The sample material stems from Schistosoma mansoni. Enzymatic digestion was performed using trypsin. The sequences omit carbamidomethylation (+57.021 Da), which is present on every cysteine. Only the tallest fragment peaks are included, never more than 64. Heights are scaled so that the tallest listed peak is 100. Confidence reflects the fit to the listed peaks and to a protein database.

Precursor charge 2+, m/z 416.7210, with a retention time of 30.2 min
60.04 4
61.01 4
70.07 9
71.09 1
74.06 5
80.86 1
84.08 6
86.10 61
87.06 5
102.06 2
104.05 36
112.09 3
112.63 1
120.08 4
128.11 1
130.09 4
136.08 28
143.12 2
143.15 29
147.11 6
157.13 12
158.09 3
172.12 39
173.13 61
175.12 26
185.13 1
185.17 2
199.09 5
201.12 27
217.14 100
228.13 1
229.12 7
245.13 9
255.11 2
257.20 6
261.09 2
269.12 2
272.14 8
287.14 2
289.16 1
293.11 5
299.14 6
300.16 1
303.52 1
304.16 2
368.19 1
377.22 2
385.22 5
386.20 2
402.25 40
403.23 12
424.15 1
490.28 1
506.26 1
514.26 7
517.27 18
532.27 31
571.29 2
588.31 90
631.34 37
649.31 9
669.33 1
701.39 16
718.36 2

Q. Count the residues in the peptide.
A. 7 residues in total.

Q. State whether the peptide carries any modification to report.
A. None.

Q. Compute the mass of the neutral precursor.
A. The value is 831.427 Da, the product of (m/z − 1.00728) and 2.

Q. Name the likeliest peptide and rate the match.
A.
* MIADINR, very strong

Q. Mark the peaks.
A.
86.10  imm. L/I
87.06  imm. N
104.05  imm. M
112.09  imm. R-NH3
157.13  int IA-CO
158.09  y1-NH3
175.12  y1
185.13  int IA
201.12  int DI-CO
217.14  a2
228.13  int IN
229.12  int DI
245.13  b2
272.14  y2-NH3
289.16  y2
300.16  int IAD
385.22  y3-NH3
402.25  y3
517.27  y4
571.29  y5-NH3
588.31  y5
701.39  y6

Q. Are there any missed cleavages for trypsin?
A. None were missed.

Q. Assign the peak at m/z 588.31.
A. The ion y5 gives the peak at m/z 588.31; it corresponds to the last 5 residues (ADINR), charge 1+.

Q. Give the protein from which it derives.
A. Spectrin beta chain (A0A3Q0KNV9), residues 387 to 393 (other genes whose proteins hold it: 2).

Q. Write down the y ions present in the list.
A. y1, y2, y3, y4, y5 and y6.